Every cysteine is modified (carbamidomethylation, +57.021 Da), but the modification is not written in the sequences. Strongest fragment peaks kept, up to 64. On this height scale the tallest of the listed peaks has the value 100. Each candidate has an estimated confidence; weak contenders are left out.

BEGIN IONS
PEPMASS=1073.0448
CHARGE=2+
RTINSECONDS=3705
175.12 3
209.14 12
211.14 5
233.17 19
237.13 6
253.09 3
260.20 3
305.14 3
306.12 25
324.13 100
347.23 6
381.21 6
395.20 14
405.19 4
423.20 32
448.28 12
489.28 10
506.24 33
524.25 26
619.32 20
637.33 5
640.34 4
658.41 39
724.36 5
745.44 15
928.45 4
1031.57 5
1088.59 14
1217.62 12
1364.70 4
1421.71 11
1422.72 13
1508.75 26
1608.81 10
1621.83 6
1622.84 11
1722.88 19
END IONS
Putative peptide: ADHVTISGFEGGTGASPLTSIK (very strong, 99%)
Modifications: none
Chemical formula: C93H149N25O33
Error: +0.0 ppm
Intensity explained: 88%
Measured neutral mass: 2144.075 Da
Order not fixed by the main ion series: A1-H3, G12-A15, P17-L18, I21-K22
Fragment matches: b3 324.13; y6 658.41; b5-H2O 506.24; b4 423.20; y16 1508.75; b5 524.25; b3-H2O 306.12; b6-H2O 619.32; y18 1722.88; y7 745.44; y12 1088.59; a4 395.20; y15 iso1 1422.72; internal HV-CO 209.14; y4 448.28; y13 1217.62; y15 1421.71; internal HV 237.13; y3 347.23; y17 1621.83; y11 1031.57; internal PL 211.14; b6 637.33; b7 724.36; b9 928.45; b4-H2O 405.19; y14 1364.70; y2 260.20; internal DH 253.09

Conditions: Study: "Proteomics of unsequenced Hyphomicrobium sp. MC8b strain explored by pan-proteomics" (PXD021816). organism=Hyphomicrobium sp. MC8b. Differential label-free shotgun proteomics of the unsequenced dichloromethane-degrading bacterium Hyphomicrobium sp. MC8b grown with dichloromethane or methanol as sole carbon source (five biological replicates each in the study), searched against a pan-proteome database of 13 Hyphomicrobium genomes. The aim was to identify proteins needed for dichloromethane degradation, notably the DcmA dehalogenase. The sample: strain: MC8b; material: cells; medium: mineral minimal medium; time: exponential phase; genome: PRJEB40967. The peptides come from proteins digested with trypsin. The instrument was Q Exactive HF.